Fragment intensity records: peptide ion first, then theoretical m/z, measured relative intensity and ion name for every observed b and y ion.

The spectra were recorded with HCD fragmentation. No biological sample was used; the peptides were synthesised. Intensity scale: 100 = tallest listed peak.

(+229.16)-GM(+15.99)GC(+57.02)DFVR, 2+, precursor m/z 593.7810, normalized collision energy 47
175.119|100(y1)  274.187|10(y2)
287.192|16(b1)  421.256|80(y3)
434.227|3(b2)  491.249|3(b3)
536.283|10(y4)  696.313|3(y5)
753.335|29(y6)  766.306|8(b5)

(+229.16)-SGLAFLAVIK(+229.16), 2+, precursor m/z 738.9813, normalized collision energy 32
317.202|29(b1)  374.224|17(b2)
376.276|100(y1)  487.308|61(b3)
489.360|75(y2)  558.345|76(b4)
588.428|46(y3)  659.465|87(y4)
705.413|74(b5)  772.549|54(y5)
818.497|72(b6)  889.534|67(b7)
919.618|57(y6)  988.603|86(b8)
990.655|50(y7)  1101.687|42(b9)
1103.739|7(y8)  1160.760|20(y9)

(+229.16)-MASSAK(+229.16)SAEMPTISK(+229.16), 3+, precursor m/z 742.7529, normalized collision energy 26
361.211|6(b1)  376.276|23(y1)
387.750|9(y5²⁺)  463.308|16(y2)
517.807|13(b6²⁺)  561.323|8(b7²⁺)
576.392|6(y3)  596.842|20(b8²⁺)
661.363|79(b9²⁺)  726.883|100(b10²⁺)
774.492|66(y5)  825.933|11(b12²⁺)
882.475|10(b13²⁺)  898.005|9(y13²⁺)
905.533|23(y6)  925.991|9(b14²⁺)
933.524|21(y14²⁺)  1034.575|68(y7)
1105.612|7(y8)  1192.645|9(y9)

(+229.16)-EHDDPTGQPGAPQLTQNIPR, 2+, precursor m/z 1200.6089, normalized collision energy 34
175.119|3(y1)  272.172|15(y2)
359.213|14(b1)  385.256|3(y3)
496.272|9(b2)  499.299|2(y4)
611.299|38(b3)  627.357|2(y5)
726.326|100(b4)  841.489|2(y7)
924.426|3(b6)  981.448|4(b7)
1021.506|3(y19²⁺)  1066.600|16(y9)
1109.506|24(b8)  1194.659|1(y11)
1263.580|2(b10)  1291.712|23(y12)
1334.617|5(b11)  1419.770|1(y13)
1476.792|3(y14)  1577.839|1(y15)
1674.892|10(y16)

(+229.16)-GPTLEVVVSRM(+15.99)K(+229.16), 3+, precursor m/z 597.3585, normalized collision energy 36
287.192|38(b1)  376.276|43(y1)
485.292|17(b3)  523.311|13(y2)
532.328|17(y7²⁺)  596.850|6(y8²⁺)
598.376|40(b4)  634.382|28(b10²⁺)
653.392|2(y9²⁺)  707.900|2(b11²⁺)
727.419|100(b5)  752.442|11(y11²⁺)
766.444|4(y4)  826.487|62(b6)
865.513|2(y5)  925.556|34(b7)
964.581|2(y6)  1024.624|11(b8)
1111.656|9(b9)

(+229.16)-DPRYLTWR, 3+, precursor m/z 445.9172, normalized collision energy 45
175.119|37(y1)  299.679|2(b3²⁺)
345.197|100(b1)  361.198|6(y2)
447.751|1(y6²⁺)  462.246|8(y3)
496.277|6(y7²⁺)  575.330|8(y4)
581.316|3(b7²⁺)  738.393|16(y5)

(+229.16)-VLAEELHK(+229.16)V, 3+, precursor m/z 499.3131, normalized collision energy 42
306.705|33(y3²⁺)  329.239|54(b1)
363.247|2(y4²⁺)  442.323|51(b2)
475.344|100(y2)  511.298|1(b7²⁺)
513.360|61(b3)  612.403|32(y3)
642.402|68(b4)  725.487|5(y4)
771.445|62(b5)  854.530|1(y5)
884.529|11(b6)

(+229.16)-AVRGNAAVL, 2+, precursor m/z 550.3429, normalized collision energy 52
132.102|25(y1)  231.170|18(y2)
301.207|98(b1)  302.207|9(y3)
307.203|11(b4²⁺)  364.224|37(b5²⁺)
399.743|28(b6²⁺)  400.276|100(b2)
435.261|5(b7²⁺)  556.377|6(b3)
727.441|22(b5)  798.478|15(b6)
799.478|12(y8)  869.515|6(b7)

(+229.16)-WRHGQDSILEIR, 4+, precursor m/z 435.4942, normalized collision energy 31
175.119|17(y1)  265.668|6(y4²⁺)
286.679|1(b2²⁺)  288.203|43(y2)
298.835|2(b5³⁺)  337.177|15(b6³⁺)
355.208|3(b3²⁺)  366.188|9(b7³⁺)
383.719|4(b4²⁺)  417.246|50(y3)
447.748|10(b5²⁺)  505.262|100(b6²⁺)
530.330|72(y4)  548.778|96(b7²⁺)
572.351|2(b2)  605.320|26(b8²⁺)
643.414|6(y5)  661.862|3(b9²⁺)
662.360|2(y11²⁺)  1009.517|1(b6)
1096.549|2(b7)

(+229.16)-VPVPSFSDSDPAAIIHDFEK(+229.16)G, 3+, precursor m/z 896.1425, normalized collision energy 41
329.239|100(b1)  426.291|17(b2)
433.297|35(y2)  481.251|26(y6²⁺)
525.360|98(b3)  537.793|2(y7²⁺)
562.340|22(y3)  594.335|1(y8²⁺)
629.853|2(y9²⁺)  709.408|66(y4)
713.898|5(y11²⁺)  824.435|59(y5)
856.513|13(b6)  961.494|48(y6)
1058.572|7(b8)  1074.578|21(y7)
1145.604|3(b9)  1187.662|6(y8)
1258.699|5(y9)  1260.631|27(b10)
1329.736|2(y10)  1426.789|6(y11)
1428.721|2(b12)  1499.758|2(b13)

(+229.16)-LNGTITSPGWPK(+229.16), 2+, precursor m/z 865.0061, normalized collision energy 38
343.254|17(b1)  376.276|10(y1)
457.297|11(b2)  473.328|100(y2)
514.319|7(b3)  615.366|22(b4)
659.408|6(y3)  716.429|3(y4)
728.450|15(b5)  813.482|23(y5)
829.498|14(b6)  900.514|6(y6)
916.530|14(b7)  1001.562|4(y7)
1070.604|6(b9)  1114.646|1(y8)
1256.684|4(b10)  1386.758|1(y11)

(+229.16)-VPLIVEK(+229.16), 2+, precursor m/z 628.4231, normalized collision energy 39
329.239|92(b1)  376.276|29(y1)
426.291|4(b2)  464.307|3(y6²⁺)
505.318|23(y2)  539.375|8(b3)
604.387|28(y3)  652.460|7(b4)
717.471|19(y4)  751.528|3(b5)
830.555|6(y5)  880.570|3(b6)
927.608|100(y6)

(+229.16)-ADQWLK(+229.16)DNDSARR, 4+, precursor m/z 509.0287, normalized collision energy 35
175.119|18(y1)  245.148|100(y4²⁺)
359.683|55(y6²⁺)  416.234|36(b2)
489.289|9(y4)  539.960|14(y11³⁺)
544.293|32(b3)  595.826|9(y8²⁺)
600.861|5(b6²⁺)  620.332|14(b12³⁺)
652.368|5(y9²⁺)  658.374|41(b7²⁺)
730.372|14(b4)  772.909|32(b9²⁺)